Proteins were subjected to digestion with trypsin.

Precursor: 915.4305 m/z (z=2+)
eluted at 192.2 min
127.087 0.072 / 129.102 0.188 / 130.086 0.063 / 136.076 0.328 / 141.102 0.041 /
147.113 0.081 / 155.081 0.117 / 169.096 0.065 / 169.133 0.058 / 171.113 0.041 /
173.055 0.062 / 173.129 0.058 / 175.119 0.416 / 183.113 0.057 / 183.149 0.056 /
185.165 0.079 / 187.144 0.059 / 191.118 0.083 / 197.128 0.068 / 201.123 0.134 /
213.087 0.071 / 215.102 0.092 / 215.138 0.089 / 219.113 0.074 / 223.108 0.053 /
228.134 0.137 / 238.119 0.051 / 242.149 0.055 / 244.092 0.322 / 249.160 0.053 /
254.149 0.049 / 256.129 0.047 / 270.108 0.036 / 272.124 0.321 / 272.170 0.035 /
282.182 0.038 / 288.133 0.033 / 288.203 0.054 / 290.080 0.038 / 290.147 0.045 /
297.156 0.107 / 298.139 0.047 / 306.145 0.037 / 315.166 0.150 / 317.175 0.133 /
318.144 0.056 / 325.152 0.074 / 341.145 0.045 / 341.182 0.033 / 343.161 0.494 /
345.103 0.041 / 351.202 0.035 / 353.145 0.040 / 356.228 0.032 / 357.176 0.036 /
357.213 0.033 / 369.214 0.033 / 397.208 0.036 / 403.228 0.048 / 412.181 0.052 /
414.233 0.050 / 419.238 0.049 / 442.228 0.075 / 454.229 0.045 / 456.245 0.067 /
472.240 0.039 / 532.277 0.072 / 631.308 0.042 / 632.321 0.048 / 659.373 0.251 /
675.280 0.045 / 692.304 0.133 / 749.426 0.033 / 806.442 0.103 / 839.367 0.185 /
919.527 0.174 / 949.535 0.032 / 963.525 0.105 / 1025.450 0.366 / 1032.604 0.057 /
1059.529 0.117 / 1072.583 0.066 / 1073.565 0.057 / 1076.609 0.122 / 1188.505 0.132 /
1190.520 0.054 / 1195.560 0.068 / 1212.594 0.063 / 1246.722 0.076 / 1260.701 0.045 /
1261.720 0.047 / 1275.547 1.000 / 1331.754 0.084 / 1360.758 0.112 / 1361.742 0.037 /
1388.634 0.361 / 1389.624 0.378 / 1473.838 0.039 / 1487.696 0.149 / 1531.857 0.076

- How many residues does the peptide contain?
  15 amino acid residues.

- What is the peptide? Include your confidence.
  VN[Deamidated]GAVISYWFC[Carbamidomethyl]ELDR
Confidence in the match: 99%
Alternatives: none found

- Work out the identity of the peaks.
  1275.547 is y9, 343.161 is b4, 175.119 is y1, 1025.450 is y7, 1388.634 is y10, 136.076 is Y immonium, 244.092 is internal-N[Deamidated]GA, 272.124 is b3, 839.367 is y6, 315.166 is a4, 1487.696 is y11, 228.134 is internal-GAV, 201.123 is internal-IS, 692.304 is y5, 1188.505 is y8, 215.102 is b2, 442.228 is b5, 325.152 is b4-H2O, 532.277 is y4, 173.055 is internal-N[Deamidated]G, 173.129 is internal-IS-CO, 183.113 is internal-IS-H2O, 414.233 is a5, 403.228 is y3, 290.147 is y2, 675.280 is y5-NH3, 171.113 is internal-AV, 290.080 is internal-C[Carbamidomethyl]E